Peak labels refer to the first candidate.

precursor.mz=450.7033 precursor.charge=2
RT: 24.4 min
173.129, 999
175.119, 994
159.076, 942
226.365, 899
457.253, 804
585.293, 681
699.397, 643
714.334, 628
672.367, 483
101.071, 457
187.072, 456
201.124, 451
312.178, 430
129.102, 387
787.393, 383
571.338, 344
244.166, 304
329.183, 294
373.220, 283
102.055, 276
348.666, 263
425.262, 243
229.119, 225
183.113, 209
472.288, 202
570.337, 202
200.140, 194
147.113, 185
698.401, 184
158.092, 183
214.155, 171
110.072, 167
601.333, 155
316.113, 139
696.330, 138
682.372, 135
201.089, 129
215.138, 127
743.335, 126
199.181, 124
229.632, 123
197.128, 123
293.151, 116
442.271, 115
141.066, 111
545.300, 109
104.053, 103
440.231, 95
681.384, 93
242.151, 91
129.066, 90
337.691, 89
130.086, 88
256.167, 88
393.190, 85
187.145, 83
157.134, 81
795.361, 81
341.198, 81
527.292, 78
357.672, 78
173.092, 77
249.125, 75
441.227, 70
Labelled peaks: 175.119 is y1, 312.178 is y2, 425.262 is y3, 585.293 is y4, 293.151 is y4++, 714.334 is y5, 357.672 is y5++, 393.190 is y6++, 187.072 is b2, 316.113 is b3, 158.092 is y1-NH3, 696.330 is y5-H2O, 348.666 is y5-H2O++, 159.076 is a2, 102.055 is imm E, 110.072 is imm H
Shortlist:
* DAEC(cam)LHR, confident
Chemical formula: C35H57N13O13S
Theoretical neutral mass: 899.3920 Da
Mass error: +0.1 ppm
Protein: Keratin, type II cytoskeletal 80 (KRT80, Q6KB66)
Observed mass: 899.392 Da
Cleavage: one end was not made by the enzyme

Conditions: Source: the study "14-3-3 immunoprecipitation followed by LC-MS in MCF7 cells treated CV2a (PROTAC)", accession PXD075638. Sample organism: Homo sapiens. Proteins were digested with trypsin. Recorded with HCD fragmentation (instrument: Orbitrap Exploris 480).